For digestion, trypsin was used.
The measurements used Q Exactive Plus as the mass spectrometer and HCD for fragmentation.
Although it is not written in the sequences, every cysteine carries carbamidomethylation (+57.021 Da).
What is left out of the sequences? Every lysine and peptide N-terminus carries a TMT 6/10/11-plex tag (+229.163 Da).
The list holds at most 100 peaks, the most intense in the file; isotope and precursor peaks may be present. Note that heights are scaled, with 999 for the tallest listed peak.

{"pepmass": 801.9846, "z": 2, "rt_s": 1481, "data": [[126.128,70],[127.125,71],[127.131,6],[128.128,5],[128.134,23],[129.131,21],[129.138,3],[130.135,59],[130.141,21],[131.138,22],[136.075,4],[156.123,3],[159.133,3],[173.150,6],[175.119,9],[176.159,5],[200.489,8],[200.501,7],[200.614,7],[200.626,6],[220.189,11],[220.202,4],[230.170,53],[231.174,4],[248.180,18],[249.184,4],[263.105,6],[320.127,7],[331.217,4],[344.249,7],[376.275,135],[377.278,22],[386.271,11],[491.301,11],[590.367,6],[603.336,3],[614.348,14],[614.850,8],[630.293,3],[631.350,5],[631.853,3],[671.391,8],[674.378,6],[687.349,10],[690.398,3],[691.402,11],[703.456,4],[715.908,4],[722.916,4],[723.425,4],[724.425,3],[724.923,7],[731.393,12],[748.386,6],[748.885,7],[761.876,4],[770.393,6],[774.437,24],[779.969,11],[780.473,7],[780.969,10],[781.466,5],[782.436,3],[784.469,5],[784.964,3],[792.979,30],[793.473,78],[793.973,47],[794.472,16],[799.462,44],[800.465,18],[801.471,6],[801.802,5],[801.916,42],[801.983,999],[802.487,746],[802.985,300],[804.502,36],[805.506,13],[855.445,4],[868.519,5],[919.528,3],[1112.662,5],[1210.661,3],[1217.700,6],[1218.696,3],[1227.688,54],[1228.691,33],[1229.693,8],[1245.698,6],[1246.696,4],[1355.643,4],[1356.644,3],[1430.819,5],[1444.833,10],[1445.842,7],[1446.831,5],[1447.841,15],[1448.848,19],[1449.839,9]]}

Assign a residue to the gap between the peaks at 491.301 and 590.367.
Here the gap is 99.066, a match for valine (V) with its residue mass of 99.068.

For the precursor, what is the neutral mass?
Neutral mass = 2 × (m/z − 1.00728) = 1601.955 Da.

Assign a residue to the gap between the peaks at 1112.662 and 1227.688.
The interval measures 115.026 and matches aspartate (D), residue mass 115.027.

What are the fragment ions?
376.28 = y1 +K, 491.30 = y2 +D, 590.37 = y3 +V, 703.46 = y4 +L, 804.50 = y5 +T, 919.53 = y6 +D, 1217.70 = y9 +LGQ, 386.27 = b1 +R, 799.46 = b5, 1112.66 = b8 +TLV, 1227.69 = b9 +D, 614.35 = b9++, 782.44 = b5-NH3, 1210.66 = b9-NH3, 792.98 = parent-H2O++, 793.47 = parent-NH3++, 801.98 = parent++, 230.17 = whole tag, 126.13 = reporter, 127.13 = reporter, 127.13 = reporter, 128.13 = reporter, 128.13 = reporter, 129.13 = reporter, 129.14 = reporter, 130.14 = reporter, 130.14 = reporter, 131.14 = reporter, 231.17 = whole tag isotope, 377.28 = y1 isotope, 614.85 = b9++ isotope, 793.97 = parent-NH3++ isotope, 794.47 = parent-NH3++ 2nd isotope, 800.47 = b5 isotope, 801.47 = b5 2nd isotope, 802.49 = parent++ isotope, 802.99 = parent++ 2nd isotope, 805.51 = y5 isotope, 1218.70 = y9 isotope, 1228.69 = b9 isotope, 1229.69 = b9 2nd isotope

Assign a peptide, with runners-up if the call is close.
- RLGQDTLVDK, probability 0.99

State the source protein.
Large ribosomal subunit protein bL35 (rpmI, A0A6P1ZNS5), residues 43 to 52.

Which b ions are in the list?
b1, b5, b8 and b9.

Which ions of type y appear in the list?
y1, y2, y3, y4, y5, y6 and y9.